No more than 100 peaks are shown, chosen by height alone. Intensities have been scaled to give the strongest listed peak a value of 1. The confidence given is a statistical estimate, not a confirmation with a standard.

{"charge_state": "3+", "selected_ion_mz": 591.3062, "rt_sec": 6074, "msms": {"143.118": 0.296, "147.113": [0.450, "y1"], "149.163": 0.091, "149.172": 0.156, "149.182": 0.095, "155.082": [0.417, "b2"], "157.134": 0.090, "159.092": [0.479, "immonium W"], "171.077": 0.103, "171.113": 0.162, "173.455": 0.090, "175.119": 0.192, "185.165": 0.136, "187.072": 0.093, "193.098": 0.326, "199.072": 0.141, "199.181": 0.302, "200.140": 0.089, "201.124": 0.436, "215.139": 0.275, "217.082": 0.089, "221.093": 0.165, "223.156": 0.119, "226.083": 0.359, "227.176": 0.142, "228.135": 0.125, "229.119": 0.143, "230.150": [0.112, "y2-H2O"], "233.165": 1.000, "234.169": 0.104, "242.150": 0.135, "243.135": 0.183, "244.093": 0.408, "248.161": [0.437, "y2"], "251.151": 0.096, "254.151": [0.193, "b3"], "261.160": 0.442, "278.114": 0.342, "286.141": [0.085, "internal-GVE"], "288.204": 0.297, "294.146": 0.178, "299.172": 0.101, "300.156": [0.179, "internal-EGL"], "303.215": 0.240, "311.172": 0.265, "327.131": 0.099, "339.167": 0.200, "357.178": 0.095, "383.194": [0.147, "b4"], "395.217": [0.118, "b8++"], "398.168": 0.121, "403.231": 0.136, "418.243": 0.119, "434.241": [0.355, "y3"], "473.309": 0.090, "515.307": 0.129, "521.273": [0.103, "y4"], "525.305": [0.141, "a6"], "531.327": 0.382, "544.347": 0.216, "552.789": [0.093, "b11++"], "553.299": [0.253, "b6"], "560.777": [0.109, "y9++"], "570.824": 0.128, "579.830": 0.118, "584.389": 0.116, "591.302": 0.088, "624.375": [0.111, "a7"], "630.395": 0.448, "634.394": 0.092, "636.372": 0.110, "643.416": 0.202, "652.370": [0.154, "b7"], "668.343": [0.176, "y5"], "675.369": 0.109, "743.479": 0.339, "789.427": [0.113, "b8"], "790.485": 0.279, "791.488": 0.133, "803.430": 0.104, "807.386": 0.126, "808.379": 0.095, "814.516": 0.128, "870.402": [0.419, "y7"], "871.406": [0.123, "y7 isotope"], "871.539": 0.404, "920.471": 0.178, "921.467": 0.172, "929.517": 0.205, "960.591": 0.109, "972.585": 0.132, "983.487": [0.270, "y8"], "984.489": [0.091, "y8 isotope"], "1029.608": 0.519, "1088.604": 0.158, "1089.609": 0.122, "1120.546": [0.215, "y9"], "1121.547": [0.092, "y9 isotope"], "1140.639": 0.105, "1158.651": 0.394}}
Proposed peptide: PGVEGLVHISDFSWTK [0.99]
PTMs: none | Chemical formula: C82H122N20O24 | Precursor mass error: +1.5 ppm | Share of listed intensity explained: 27% | Measured neutral mass: 1770.897 Da

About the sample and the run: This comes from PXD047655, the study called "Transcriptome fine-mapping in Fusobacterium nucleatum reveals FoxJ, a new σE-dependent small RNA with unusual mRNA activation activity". In terms of species, the sample is from Fusobacterium nucleatum subsp. nucleatum ATCC 23726. Experimental condition: strain: ATCC 23726; material: cells; genome: NZ_CP028109.1. Cleavage enzyme: trypsin. Spectra were recorded on Orbitrap Fusion using HCD fragmentation.